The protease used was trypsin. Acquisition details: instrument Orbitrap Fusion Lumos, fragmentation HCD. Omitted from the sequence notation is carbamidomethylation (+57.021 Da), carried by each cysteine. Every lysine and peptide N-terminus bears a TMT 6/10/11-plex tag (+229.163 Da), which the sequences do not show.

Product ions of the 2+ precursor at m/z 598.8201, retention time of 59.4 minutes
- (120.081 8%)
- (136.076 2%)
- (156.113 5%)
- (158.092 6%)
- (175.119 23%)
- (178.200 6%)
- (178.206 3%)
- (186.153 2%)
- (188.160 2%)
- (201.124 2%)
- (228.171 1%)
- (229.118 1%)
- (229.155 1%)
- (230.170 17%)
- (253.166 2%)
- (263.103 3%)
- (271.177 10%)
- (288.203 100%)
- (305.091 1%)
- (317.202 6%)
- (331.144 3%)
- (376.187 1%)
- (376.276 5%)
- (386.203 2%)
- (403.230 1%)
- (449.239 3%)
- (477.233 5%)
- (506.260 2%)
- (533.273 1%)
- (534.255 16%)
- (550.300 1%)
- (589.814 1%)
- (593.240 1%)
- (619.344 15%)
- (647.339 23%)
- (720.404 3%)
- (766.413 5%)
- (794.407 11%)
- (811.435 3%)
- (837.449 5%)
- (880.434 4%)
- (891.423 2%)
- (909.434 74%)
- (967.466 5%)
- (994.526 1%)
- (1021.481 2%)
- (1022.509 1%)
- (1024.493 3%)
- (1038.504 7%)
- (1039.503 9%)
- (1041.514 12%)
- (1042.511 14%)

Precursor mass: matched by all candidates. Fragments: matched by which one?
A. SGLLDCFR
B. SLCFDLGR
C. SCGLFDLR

C, sequence SCGLFDLR. b and y ions matched in the spectrum: 4 for A, 4 for B and 13 for C.

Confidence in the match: near certain, 99%
Identified fragments:
m/z 175.119: y1
m/z 288.203: y2
m/z 403.230: y3
m/z 550.300: y4
m/z 720.404: y6
m/z 880.434: y7
m/z 317.202: b1
m/z 477.233: b2
m/z 534.255: b3
m/z 647.339: b4
m/z 794.407: b5
m/z 909.434: b6
m/z 1022.509: b7
m/z 158.092: y1-17
m/z 271.177: y2-17
m/z 386.203: y3-17
m/z 533.273: y4-17
m/z 891.423: b6-18
m/z 449.239: a2
m/z 506.260: a3
m/z 619.344: a4
m/z 766.413: a5
m/z 994.526: a7
m/z 589.814: precursor-18^2
m/z 201.124: internal DL-28
m/z 229.118: internal DL
m/z 263.103: internal FD
m/z 331.144: internal CGL
m/z 376.187: internal LFD
m/z 120.081: immonium F
m/z 230.170: cleaved tag